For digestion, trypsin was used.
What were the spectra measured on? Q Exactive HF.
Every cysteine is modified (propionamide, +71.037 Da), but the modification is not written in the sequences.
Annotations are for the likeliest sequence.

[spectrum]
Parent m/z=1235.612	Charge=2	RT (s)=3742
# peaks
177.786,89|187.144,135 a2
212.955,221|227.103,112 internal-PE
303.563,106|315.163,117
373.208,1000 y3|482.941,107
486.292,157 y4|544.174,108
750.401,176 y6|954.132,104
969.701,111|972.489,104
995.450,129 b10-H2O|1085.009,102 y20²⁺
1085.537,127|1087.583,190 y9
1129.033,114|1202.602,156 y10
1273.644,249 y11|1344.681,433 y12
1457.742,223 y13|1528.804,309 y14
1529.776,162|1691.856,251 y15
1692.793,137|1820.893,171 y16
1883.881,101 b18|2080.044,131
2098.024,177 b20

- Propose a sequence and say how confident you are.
  TISGGYAEYALAADHTVYTLPEK
Estimated probability: 99%

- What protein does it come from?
  Zeta-crystallin (CRYZ, O97764), residues 98 to 120.